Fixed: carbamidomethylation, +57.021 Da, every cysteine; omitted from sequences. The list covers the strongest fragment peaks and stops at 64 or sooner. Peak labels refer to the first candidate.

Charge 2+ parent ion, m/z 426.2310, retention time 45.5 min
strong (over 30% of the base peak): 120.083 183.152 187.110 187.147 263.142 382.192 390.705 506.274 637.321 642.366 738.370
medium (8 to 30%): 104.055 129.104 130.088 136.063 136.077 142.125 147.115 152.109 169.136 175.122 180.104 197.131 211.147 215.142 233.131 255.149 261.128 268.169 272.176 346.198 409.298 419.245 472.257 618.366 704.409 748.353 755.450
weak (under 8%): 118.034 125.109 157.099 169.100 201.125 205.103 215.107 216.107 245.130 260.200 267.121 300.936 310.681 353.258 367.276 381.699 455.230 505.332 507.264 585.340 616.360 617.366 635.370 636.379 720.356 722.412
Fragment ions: 175.122 is y(1) | 272.176 is y(2) | 419.245 is y(3) | 506.274 is y(4) | 637.321 is y(5) | 738.370 is y(6) | 215.142 is b(2) | 255.149 is y(2)-NH3 | 245.130 is y(4)-NH3++ | 720.356 is y(6)-H2O | 197.131 is b(2)-H2O | 187.147 is a(2) | 104.055 is imm(M) | 120.083 is imm(F)
Proposed peptide: LTMSFPR (confident)
PTMs: none
Molecular formula: C38H62N10O10S
Calculated monoisotopic mass: 850.4371 Da
Precursor mass error: +12.1 ppm
Explained intensity: 39%
Cleavages seen: 6 of 6
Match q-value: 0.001
Residues whose order the peaks leave open: none

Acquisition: Experimental condition: material: bacterial cells; medium: meat simulation medium; time: exponential growth phase. Cleavage enzyme: trypsin. Recorded with HCD fragmentation (instrument: Q Exactive HF-X).